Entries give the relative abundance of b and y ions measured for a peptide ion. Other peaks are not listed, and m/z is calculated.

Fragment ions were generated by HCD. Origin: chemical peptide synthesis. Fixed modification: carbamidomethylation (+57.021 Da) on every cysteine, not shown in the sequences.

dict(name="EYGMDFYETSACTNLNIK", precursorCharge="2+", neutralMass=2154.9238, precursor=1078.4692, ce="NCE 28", peak_list=[(147.113, 15, "y1"), (260.197, 12, "y2"), (293.113, 14, "b2"), (350.135, 29, "b3"), (374.240, 27, "y3"), (481.175, 3, "b4"), (487.324, 15, "y4"), (596.202, 14, "b5"), (601.367, 15, "y5"), (702.414, 22, "y6"), (743.271, 24, "b6"), (862.445, 47, "y7"), (906.334, 14, "b7"), (932.416, 3, "y16^2+"), (933.482, 49, "y8"), (1013.948, 3, "y17^2+"), (1020.514, 73, "y9"), (1035.376, 12, "b8"), (1121.562, 100, "y10"), (1136.424, 3, "b9"), (1250.604, 92, "y11"), (1413.668, 63, "y12"), (1560.736, 24, "y13"), (1675.763, 15, "y14")])

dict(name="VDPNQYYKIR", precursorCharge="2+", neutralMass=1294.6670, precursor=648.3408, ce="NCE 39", peak_list=[(175.119, 58, "y1"), (215.103, 18, "b2"), (288.203, 30, "y2"), (416.298, 29, "y3"), (492.767, 10, "y7^2+"), (541.293, 21, "y8^2+"), (579.361, 67, "y4"), (742.425, 94, "y5"), (870.483, 80, "y6"), (984.526, 100, "y7"), (1081.579, 57, "y8")])

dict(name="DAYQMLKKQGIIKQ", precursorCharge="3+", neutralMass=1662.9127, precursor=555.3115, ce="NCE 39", peak_list=[(147.076, 100, "y1"), (187.071, 22, "b2"), (275.171, 58, "y2"), (350.135, 9, "b3"), (388.255, 10, "y3"), (407.761, 3, "y7^2+"), (471.808, 8, "y8^2+"), (528.350, 4, "y9^2+"), (558.361, 10, "y5"), (593.871, 14, "y10^2+"), (609.234, 3, "b5"), (657.900, 7, "y11^2+"), (686.420, 7, "y6"), (739.432, 7, "y12^2+"), (759.429, 35, "b13^2+"), (814.515, 13, "y7"), (942.609, 8, "y8"), (1055.693, 3, "y9")])

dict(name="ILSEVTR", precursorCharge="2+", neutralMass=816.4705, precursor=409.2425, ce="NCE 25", peak_list=[(175.119, 1, "y1"), (227.175, 15, "b2"), (276.167, 1, "y2"), (352.701, 2, "y6^2+"), (375.235, 5, "y3"), (504.278, 5, "y4"), (591.310, 100, "y5"), (704.394, 23, "y6")])